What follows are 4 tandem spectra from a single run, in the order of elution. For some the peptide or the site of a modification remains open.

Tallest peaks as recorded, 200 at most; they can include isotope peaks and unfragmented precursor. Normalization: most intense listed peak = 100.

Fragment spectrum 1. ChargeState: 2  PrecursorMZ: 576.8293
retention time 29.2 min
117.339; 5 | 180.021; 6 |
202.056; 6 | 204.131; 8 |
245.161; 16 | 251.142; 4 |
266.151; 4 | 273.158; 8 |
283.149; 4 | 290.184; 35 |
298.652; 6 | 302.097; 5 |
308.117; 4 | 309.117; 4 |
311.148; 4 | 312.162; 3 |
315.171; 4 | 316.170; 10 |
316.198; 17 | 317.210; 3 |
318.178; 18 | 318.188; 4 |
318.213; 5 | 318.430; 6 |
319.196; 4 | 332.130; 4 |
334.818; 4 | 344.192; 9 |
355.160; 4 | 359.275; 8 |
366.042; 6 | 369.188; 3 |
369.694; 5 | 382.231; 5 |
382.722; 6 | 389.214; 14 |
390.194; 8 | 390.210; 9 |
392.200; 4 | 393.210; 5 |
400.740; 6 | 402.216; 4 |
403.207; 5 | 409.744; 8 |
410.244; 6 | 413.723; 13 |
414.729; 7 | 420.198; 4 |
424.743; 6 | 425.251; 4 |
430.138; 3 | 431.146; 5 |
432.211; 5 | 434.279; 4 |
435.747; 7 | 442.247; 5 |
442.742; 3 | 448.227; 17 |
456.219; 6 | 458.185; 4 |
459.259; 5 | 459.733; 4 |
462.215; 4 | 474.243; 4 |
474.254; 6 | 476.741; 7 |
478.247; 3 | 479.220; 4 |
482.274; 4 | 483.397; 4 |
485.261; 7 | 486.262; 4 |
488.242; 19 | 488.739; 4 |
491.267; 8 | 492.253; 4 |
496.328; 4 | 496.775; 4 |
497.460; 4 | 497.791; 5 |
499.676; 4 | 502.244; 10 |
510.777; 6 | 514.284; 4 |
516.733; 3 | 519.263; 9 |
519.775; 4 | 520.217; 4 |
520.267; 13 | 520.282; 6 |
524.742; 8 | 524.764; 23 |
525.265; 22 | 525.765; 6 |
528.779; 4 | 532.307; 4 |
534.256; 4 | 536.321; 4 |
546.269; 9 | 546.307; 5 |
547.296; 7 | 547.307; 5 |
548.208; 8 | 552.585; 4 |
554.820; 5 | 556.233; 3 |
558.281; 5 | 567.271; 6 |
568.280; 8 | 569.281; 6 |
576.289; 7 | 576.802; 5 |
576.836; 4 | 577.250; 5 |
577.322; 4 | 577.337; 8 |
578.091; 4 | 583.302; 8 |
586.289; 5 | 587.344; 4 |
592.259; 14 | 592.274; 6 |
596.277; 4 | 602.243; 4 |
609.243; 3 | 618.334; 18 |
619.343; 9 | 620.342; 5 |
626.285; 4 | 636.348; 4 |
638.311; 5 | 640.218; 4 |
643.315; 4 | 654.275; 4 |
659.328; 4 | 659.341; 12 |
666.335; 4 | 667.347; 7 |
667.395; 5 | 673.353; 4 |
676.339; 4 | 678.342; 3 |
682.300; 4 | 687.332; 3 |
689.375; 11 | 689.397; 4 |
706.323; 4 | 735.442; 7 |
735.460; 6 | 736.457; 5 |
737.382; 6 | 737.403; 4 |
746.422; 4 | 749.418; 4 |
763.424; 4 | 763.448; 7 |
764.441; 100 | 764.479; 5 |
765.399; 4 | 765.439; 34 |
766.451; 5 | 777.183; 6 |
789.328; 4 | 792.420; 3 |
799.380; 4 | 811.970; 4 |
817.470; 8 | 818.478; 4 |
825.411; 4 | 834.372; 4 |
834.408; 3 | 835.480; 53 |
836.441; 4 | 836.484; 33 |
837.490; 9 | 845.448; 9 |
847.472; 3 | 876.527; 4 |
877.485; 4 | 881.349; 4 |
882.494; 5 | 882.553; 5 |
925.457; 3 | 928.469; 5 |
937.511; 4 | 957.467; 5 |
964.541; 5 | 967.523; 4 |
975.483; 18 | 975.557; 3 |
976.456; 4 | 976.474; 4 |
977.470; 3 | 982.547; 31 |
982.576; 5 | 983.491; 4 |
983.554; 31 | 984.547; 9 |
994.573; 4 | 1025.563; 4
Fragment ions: 667.395 [y6], 764.441 [y7], 382.722 [y7(2+)], 835.480 [y8], 982.547 [y9], 318.178 [b2], 389.214 [b3], 737.382 [b6], 369.188 [b6(2+)], 836.441 [b7], 536.321 [y5-NH3], 459.259 [b8-H2O(2+)], 290.184 [a2], 420.198 [int. APNH], 448.227 [int. PNHV], 547.296 [int. PNHVV], 618.334 [int. PNHVVA], 619.343 [int. PNHVVA+i], 620.342 [int. PNHVVA+2i], 765.439 [y7+i], 836.484 [y8+i], 837.490 [y8+2i], 983.554 [y9+i]
Proposed sequence: [+57.0215]-IFAPNHVVAK
Posterior probability: 30%
Alternatives: another sequence or form [70%]

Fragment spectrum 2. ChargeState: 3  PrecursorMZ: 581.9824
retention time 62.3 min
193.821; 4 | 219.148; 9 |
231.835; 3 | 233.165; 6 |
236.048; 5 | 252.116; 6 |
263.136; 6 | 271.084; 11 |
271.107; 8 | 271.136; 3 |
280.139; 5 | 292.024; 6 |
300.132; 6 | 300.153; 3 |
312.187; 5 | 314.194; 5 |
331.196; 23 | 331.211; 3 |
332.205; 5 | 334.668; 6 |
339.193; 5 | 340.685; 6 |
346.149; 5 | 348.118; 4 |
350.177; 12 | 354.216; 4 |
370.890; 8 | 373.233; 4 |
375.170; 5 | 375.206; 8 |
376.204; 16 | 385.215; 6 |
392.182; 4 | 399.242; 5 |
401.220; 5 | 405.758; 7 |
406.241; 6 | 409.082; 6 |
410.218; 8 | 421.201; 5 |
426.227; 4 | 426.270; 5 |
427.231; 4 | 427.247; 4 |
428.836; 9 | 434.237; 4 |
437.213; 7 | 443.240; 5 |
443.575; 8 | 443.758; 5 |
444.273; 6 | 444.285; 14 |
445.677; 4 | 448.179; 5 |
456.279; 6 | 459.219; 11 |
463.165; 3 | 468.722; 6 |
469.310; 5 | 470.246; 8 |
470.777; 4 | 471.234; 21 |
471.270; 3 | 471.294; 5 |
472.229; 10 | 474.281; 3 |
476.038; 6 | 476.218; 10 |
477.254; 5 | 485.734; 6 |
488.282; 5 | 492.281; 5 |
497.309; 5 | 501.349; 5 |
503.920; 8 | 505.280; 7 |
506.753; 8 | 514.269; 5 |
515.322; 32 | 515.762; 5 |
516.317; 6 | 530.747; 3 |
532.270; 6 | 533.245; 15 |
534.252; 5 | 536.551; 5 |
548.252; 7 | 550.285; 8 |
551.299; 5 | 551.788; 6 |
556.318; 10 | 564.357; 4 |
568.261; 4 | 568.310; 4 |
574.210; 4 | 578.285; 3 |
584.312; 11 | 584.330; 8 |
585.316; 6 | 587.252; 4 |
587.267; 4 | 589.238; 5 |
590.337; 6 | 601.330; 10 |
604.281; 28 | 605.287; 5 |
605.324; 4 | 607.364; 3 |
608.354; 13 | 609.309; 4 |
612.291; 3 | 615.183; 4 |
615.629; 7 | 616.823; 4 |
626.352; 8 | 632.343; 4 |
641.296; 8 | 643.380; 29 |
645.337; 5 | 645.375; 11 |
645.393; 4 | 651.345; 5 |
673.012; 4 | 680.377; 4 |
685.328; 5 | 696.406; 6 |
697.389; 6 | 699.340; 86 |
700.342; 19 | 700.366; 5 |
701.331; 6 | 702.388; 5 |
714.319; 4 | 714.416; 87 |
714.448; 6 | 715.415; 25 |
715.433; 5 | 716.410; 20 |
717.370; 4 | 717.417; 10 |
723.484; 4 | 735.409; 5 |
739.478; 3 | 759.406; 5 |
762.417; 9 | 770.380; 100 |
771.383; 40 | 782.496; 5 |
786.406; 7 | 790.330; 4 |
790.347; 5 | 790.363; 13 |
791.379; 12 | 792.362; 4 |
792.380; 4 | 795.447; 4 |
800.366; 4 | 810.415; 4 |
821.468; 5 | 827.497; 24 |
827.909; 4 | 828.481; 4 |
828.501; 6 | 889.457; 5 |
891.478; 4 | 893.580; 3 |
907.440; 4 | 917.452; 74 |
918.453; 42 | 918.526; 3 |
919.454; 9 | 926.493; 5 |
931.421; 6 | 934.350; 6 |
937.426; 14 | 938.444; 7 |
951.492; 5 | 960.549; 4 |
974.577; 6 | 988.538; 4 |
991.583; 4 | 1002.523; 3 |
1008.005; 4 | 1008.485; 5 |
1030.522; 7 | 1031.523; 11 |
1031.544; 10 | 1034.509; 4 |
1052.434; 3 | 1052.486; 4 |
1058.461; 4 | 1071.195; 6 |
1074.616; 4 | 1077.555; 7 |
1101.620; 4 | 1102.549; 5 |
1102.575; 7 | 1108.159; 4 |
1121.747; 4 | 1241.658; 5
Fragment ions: 331.196 [y3], 444.285 [y4], 515.322 [y5], 643.380 [y6], 714.416 [y7], 827.497 [y8], 974.577 [y9], 471.234 [b3], 584.312 [b4], 699.340 [b5], 350.177 [b5(2+)], 770.380 [b6], 917.452 [b7], 459.219 [b7(2+)], 1030.522 [b8], 515.762 [b8(2+)], 551.299 [b9(2+)], 426.270 [y4-H2O], 497.309 [y5-H2O], 626.352 [y6-NH3], 696.406 [y7-H2O], 697.389 [y7-NH3], 314.194 [a2], 443.240 [a3], 556.318 [a4], 889.457 [a7], 300.153 [int. LDA], 585.316 [b4+i], 700.342 [b5+i], 715.415 [y7+i], 771.383 [b6+i], 828.501 [y8+i], 918.453 [b7+i], 919.454 [b7+2i]
Proposed sequence: [+57.0215]-RQELDAFLAQALSPK
Posterior probability: 50%
Alternatives: RQE[+57.0215]LDAFLAQALSPK [10%]; another sequence or form [40%]

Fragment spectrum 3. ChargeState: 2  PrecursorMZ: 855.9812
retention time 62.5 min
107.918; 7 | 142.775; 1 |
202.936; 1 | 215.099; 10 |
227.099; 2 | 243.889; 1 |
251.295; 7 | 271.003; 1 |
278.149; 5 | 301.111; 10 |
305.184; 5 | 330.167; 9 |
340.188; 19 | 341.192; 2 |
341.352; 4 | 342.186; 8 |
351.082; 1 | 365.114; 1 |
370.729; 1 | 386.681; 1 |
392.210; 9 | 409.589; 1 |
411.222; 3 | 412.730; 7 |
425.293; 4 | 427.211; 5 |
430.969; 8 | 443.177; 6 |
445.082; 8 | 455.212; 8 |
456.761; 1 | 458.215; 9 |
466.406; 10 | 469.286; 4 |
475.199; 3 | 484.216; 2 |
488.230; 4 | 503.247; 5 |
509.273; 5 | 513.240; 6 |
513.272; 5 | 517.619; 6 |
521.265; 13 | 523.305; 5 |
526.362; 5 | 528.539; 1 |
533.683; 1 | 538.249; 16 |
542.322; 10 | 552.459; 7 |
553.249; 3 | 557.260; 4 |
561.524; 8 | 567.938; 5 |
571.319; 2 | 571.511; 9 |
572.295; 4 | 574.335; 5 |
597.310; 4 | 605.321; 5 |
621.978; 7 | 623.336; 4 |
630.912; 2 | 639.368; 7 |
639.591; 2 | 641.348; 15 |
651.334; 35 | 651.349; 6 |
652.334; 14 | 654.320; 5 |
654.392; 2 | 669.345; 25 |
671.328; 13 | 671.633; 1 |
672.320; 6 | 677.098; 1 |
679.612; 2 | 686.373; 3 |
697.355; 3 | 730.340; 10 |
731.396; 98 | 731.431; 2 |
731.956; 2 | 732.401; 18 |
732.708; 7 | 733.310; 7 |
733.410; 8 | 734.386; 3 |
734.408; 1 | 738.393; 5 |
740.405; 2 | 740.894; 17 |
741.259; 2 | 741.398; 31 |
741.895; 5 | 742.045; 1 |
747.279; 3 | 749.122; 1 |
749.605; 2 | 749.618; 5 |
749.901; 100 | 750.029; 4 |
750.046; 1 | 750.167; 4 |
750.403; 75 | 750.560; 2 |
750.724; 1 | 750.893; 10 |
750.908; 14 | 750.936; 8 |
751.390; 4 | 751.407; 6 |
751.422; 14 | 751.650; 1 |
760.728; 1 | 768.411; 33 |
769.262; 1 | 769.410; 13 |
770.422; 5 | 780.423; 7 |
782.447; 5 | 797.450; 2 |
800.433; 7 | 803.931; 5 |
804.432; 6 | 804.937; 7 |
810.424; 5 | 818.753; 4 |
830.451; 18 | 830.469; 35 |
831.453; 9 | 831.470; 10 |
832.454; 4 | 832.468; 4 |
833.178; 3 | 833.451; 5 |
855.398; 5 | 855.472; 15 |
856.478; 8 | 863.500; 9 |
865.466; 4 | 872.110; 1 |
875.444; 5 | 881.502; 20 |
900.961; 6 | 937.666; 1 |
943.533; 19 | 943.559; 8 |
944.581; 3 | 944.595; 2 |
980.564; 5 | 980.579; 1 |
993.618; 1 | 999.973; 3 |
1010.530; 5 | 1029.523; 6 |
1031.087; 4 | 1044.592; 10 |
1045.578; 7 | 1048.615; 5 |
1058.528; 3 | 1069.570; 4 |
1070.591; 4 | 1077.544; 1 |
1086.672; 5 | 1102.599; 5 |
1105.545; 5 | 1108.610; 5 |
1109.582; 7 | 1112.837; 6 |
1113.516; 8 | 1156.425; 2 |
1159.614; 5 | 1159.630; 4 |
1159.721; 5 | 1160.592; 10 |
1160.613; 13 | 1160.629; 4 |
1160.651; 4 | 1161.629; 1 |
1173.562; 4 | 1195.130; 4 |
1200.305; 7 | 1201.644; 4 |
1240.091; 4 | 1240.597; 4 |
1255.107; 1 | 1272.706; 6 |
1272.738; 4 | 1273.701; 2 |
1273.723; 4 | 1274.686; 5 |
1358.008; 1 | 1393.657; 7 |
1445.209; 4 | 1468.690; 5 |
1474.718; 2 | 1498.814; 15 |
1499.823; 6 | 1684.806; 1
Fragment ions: none
Proposed sequence: none found

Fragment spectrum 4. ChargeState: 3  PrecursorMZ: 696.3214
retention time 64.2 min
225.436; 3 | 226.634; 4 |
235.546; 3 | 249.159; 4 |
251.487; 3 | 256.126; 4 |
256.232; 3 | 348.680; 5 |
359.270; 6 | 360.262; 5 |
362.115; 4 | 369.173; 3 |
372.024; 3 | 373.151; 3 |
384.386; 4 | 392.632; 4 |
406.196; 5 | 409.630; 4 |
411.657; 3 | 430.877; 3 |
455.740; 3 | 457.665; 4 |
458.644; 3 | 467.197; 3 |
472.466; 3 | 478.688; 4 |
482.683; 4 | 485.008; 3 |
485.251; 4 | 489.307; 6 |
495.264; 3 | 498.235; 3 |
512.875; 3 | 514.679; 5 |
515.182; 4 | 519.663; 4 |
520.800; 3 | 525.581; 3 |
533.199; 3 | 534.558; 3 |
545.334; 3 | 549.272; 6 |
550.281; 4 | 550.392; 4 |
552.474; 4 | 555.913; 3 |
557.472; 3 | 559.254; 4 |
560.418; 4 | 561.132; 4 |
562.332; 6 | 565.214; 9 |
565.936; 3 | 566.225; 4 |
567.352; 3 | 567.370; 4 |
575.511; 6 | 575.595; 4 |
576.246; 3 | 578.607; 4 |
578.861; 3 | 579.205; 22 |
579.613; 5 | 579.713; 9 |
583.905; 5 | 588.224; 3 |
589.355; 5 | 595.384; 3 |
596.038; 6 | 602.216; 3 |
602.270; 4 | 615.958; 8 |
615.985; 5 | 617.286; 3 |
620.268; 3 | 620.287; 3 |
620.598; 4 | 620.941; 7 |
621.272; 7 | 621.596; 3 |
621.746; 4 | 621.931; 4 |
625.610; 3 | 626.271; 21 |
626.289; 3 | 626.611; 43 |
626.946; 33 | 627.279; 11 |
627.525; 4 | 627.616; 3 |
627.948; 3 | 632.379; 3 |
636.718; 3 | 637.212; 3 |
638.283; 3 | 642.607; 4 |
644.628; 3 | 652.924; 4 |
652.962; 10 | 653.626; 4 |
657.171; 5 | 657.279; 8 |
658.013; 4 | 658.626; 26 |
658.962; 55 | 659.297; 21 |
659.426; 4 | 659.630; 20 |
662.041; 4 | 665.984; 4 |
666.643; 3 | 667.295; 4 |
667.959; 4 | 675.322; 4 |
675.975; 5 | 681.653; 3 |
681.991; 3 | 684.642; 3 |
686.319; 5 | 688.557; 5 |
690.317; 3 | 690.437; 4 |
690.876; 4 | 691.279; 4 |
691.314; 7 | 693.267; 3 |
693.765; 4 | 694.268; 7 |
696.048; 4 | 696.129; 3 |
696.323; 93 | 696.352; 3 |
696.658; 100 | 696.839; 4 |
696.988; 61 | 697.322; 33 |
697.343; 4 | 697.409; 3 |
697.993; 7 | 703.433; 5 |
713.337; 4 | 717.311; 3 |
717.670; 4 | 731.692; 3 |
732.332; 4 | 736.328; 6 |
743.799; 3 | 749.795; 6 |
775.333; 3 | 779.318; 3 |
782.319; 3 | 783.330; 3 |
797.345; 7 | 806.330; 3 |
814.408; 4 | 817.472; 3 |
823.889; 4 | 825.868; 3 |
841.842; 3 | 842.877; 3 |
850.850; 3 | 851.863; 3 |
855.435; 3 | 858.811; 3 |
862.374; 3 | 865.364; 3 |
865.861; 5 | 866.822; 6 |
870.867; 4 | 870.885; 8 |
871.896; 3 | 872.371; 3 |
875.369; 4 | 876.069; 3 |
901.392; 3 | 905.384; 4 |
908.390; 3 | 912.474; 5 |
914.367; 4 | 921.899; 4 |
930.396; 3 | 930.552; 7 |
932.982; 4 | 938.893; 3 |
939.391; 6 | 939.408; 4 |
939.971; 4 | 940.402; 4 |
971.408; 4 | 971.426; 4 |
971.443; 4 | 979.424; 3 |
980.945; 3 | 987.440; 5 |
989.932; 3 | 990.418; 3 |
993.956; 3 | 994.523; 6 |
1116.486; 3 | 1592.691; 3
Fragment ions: none
Proposed sequence: no reliable match

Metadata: The sample is from Homo sapiens. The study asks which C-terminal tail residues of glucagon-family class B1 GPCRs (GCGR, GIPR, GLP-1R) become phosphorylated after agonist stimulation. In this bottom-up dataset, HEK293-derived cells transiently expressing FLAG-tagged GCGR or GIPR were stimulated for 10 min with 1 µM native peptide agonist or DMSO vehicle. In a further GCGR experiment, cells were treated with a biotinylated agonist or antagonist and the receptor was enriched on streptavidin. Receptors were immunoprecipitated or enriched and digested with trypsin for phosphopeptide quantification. Enzyme used for proteolysis: trypsin.